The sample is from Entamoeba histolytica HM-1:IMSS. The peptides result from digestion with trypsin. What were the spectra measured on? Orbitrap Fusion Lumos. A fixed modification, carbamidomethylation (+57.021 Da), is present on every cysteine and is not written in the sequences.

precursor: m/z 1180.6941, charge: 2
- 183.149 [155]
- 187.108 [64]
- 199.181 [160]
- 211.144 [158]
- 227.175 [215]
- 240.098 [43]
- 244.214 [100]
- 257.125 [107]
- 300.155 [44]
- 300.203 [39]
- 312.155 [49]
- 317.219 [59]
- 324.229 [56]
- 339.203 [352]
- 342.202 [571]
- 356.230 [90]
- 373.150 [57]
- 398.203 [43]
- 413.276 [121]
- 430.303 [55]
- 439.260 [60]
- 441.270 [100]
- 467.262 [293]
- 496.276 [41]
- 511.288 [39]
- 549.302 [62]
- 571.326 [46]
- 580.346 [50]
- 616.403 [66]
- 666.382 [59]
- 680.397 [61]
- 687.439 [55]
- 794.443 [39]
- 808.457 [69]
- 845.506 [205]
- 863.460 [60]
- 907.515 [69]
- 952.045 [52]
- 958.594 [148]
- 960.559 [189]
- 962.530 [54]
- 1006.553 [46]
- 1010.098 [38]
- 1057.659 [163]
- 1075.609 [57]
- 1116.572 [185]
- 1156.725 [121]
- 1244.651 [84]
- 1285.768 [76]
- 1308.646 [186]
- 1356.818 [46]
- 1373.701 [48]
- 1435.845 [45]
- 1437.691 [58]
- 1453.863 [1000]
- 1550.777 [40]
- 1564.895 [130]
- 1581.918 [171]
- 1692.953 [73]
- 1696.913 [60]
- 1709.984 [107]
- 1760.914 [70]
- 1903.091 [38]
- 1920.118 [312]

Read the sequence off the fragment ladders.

The precursor at m/z 1180.6941 with charge 2+ has a neutral mass of 2359.374 Da.

y series from the C-terminal end, starting value H2O + H+ (19.018):
y ion 317.219: +298.201 = a gap (residues unknown)
y ion 430.303: +113.084 = L/I
y ion 616.403: +186.100 = a gap, perhaps S + V
y ion 687.439: +71.036 = A
y ion 845.506: +158.067 = a gap, perhaps A + S, or G + T
y ion 958.594: +113.088 = L/I
y ion 1057.659: +99.065 = V
y ion 1156.725: +99.066 = V
y ion 1285.768: +129.043 = E
y ion 1356.818: +71.050 = A
y ion 1453.863: +97.045 = P
y ion 1581.918: +128.055 = Q
y ion 1709.984: +128.066 = Q
y ion 1920.118: +210.134 = a gap, perhaps L/I + P
Gap from the last y ion to MH+: 440.26 = a gap (residues unknown)

b ions, from the N-terminus, starting at a proton (1.007):
b2 227.175: +226.168 = a mass that would fit L/I + L/I
b3 342.202: +115.027 = D
b4 441.270: +99.068 = V
b ion 907.515: +466.245 = a gap (residues unknown)
b ion 1075.609: +168.094 = a gap, perhaps A + P

Reading, N- to C-terminus: <226.168>DV<210.134>QQPAEVVL<158.067>A<186.100>L<298.201> (unresolved stretches are given as masses). Mass does not tell L from I, so L stands for either.

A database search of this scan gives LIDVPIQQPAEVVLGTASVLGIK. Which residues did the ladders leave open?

The gap of 226.168 is LI, calculated 226.168.
The gap of 210.134 is PI, calculated 210.137.
The gap of 158.067 is GT, calculated 158.069.
The gap of 186.100 is SV, calculated 186.100.
The gap of 298.201 is GIK, calculated 298.200.
The peptide's calculated mass is 2359.373 Da.

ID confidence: 99%
Annotated peaks: 1453.863 = y15, 342.202 = b3, 339.203 = int(PIQ), 1920.118 = y19, 467.262 = int(PIQQ), 227.175 = b2, 845.506 = y9, 960.559 = y19^2, 1581.918 = y16, 1057.659 = y11, 199.181 = a2, 211.144 = int(PI), 183.149 = int(PI-28), 958.594 = y10, 1564.895 = y16-17, 413.276 = y4-17, 1156.725 = y12, 1709.984 = y17, 257.125 = int(QQ), 441.270 = b4, 1285.768 = y13, 1692.953 = y17-17, 907.515 = b8, 616.403 = y6, 187.108 = int(SV), 317.219 = y3, 1075.609 = b10, 430.303 = y4, 687.439 = y7, 952.045 = y19-17^2, 312.155 = int(DVP), 1356.818 = y14, 1435.845 = y15-18, 300.155 = int(AEV), 496.276 = int(PAEVV), 1903.091 = y19-17, 1010.098 = y20^2
Probably co-isolated: LLADWPLLEPQTAIEM[+15.9949]LDFK [z=2] - 1308.646 = y11, 1437.691 = y12, 1550.777 = y13, 1760.914 = y15